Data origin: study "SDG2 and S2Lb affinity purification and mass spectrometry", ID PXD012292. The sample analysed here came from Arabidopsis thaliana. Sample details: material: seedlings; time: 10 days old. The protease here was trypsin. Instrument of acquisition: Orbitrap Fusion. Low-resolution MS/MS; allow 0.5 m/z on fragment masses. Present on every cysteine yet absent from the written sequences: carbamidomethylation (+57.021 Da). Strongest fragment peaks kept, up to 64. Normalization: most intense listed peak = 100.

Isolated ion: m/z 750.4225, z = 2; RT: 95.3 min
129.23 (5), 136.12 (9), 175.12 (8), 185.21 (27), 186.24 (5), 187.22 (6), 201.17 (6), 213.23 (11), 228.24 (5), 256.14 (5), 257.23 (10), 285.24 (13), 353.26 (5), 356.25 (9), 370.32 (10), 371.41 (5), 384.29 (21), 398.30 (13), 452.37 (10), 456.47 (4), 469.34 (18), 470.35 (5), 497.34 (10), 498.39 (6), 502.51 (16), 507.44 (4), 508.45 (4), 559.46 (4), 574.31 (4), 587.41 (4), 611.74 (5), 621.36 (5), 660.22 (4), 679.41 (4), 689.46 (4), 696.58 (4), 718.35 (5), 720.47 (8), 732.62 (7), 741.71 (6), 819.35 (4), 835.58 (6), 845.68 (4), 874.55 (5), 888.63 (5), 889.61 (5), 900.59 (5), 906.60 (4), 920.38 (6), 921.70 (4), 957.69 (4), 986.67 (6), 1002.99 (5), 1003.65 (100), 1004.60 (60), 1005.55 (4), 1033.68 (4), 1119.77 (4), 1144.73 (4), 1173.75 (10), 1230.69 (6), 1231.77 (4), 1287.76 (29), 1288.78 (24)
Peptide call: VLGGGLPADVFLWR (confident)
Mods: none
Chemical formula: C72H110N18O17
Calculated monoisotopic mass: 1498.8296 Da
Precursor mass error: +0.5 ppm
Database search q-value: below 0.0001
Neutral mass: 1498.830 Da
Residues whose order the peaks leave open: V1-L2, F11-W13
Fragment ions: 1003.65 [y8], 1004.60 [y8 13C], 1287.76 [y12], 185.21 [a2], 1288.78 [y12 13C], 384.29 [b5], 469.34 [a6], 502.51 [y8(2+)], 213.23 [b2], 497.34 [b6], 1173.75 [y10], 356.25 [a5], 175.12 [y1], 720.47 [y5], 1230.69 [y11], 835.58 [y6], 888.63 [y7-18], 621.36 [y4], 1231.77 [y11 13C], 906.60 [y7], 587.41 [y10(2+)]